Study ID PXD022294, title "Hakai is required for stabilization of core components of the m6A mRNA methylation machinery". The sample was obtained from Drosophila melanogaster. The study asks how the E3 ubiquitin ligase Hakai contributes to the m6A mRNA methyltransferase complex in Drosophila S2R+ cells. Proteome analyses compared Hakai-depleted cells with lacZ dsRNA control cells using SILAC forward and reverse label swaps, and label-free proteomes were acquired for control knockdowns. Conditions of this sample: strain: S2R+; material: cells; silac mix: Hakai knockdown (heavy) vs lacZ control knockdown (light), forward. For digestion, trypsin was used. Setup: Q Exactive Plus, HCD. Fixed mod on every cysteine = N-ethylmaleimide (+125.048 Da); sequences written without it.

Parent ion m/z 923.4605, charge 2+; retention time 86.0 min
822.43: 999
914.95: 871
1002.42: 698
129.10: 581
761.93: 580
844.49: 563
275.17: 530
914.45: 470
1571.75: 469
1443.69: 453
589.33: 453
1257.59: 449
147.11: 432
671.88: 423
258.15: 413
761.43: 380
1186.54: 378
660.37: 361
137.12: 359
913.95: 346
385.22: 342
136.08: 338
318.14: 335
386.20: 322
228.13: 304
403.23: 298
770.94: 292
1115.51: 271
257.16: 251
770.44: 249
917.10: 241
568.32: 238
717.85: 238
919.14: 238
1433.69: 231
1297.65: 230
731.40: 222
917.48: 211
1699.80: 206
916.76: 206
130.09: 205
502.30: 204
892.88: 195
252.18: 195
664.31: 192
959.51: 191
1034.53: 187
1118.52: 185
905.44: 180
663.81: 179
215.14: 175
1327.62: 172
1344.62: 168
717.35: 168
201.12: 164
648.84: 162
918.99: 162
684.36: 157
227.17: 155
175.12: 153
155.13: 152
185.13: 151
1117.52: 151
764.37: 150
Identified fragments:
m/z 147.11: y1
m/z 275.17: y2
m/z 403.23: y3
m/z 502.30: y4
m/z 589.33: y5
m/z 660.37: y6
m/z 731.40: y7
m/z 844.49: y8
m/z 959.51: y9
m/z 671.88: y12^2+
m/z 822.43: y14^2+
m/z 1002.42: b8
m/z 1115.51: b9
m/z 1186.54: b10
m/z 1257.59: b11
m/z 1344.62: b12
m/z 1443.69: b13
m/z 1571.75: b14
m/z 1699.80: b15
m/z 129.10: y1-H2O
m/z 130.09: y1-NH3
m/z 257.16: y2-H2O
m/z 258.15: y2-NH3
m/z 385.22: y3-H2O
m/z 386.20: y3-NH3
m/z 663.81: b12-H2O^2+
m/z 914.45: precursor-H2O^2+
m/z 914.95: precursor-NH3^2+
m/z 185.13: int(LA)
m/z 228.13: int(NI)
m/z 664.31: b12-H2O^2+ 13C
Leading candidate: SDWDRNIDLAASVQQK (99%)
Formula: C78H124N24O28
Calculated mass: 1844.9017 Da
Share of listed intensity explained: 61%
Bond coverage: 11 of 15
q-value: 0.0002
Neutral mass: 1844.906 Da
Residues the ladder does not order: S1-D2, W3-D4, R5-I7